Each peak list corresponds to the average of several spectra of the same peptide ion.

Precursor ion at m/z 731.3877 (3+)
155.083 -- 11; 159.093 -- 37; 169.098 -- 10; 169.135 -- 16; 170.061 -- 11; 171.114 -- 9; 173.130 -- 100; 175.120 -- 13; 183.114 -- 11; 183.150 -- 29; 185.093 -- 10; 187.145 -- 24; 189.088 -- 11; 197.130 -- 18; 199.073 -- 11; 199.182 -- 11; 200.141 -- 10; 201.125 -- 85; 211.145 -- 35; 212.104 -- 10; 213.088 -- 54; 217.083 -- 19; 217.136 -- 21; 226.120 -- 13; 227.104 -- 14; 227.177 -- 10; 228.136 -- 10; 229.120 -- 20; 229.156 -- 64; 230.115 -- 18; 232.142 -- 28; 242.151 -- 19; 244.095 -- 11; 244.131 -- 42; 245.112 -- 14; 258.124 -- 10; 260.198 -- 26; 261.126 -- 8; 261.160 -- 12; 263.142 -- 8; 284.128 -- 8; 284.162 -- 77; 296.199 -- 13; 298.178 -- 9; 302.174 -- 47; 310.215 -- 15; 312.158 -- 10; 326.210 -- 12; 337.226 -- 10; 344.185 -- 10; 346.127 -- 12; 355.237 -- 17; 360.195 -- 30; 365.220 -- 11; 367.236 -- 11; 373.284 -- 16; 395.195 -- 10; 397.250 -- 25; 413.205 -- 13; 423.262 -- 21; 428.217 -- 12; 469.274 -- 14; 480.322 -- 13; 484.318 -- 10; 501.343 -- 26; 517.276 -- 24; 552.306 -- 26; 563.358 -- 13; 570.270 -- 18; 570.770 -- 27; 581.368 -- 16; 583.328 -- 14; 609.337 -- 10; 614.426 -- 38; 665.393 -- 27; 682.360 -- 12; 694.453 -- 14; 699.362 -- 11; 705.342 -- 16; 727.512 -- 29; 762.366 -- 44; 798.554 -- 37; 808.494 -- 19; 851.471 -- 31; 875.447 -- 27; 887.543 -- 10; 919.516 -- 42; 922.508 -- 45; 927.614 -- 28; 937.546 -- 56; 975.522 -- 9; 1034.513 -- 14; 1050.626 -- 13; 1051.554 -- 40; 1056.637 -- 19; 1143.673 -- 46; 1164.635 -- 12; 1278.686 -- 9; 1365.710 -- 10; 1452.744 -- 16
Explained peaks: 159.09 imm. W, 173.13 a2, 183.11 b2-18, 201.13 b2, 260.20 y2, 284.16 b3-18, 302.17 b3, 397.25 b4-18, 413.21 int(PDIS), 423.26 y3, 428.22 int(NLEA), 517.28 y8-18(2+), 552.31 y4, 665.39 y5, 851.47 y6, 922.51 y7, 1051.55 y8, 1164.64 y9, 1278.69 y10, 1365.71 y11, 1452.74 y12
Plausible peptides:
1. SITIPDISSNLEAWIEYLK 99%
PTMs: none
Chemical formula: C101H158N22O32
Intensity explained: 32%
Bonds covered: 13 of 18

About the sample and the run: The sample was sourced from Escherichia coli. Fragmentation was carried out by HCD.